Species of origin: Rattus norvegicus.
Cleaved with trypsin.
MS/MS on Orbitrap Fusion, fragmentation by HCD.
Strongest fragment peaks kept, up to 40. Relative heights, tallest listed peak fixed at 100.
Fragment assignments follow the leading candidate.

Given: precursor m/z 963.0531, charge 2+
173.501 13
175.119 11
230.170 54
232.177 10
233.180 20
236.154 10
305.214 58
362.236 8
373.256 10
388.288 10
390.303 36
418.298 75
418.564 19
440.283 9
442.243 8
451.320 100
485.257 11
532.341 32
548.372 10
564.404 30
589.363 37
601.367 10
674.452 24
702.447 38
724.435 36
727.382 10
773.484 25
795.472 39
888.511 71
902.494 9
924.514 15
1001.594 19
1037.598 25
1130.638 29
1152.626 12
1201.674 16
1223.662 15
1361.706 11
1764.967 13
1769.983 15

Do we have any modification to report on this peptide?
Yes. Mods: a TMTpro tag on the N-terminus, carbamidomethylation on C10 and a TMTpro tag on K12.

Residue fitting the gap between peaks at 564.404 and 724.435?
The gap is 160.031, which matches cysteine (C) with carbamidomethylation, residue mass 160.031.

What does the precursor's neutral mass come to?
Multiplying (m/z − 1.00728) by 2 gives a neutral mass of 1924.092 Da.

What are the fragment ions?
305.214 = tag ion, 390.303 = a1, 418.298 = b1, 451.320 = y1, 532.341 = b2, 564.404 = y2, 589.363 = b3, 674.452 = a4, 702.447 = b4, 724.435 = y3, 773.484 = b5, 795.472 = y4, 888.511 = b6, 924.514 = y5, 1001.594 = b7, 1037.598 = y6, 1130.638 = b8, 1152.626 = y7, 1201.674 = b9, 1223.662 = y8, 1361.706 = b10

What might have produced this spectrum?
(tmtpro)-LNGLADLEAC(cam)IK(tmtpro)
Confidence: confident, 99%

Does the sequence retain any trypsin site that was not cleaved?
None.

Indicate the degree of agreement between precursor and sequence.
The error is -1.7 ppm relative to the theoretical m/z of 963.0547.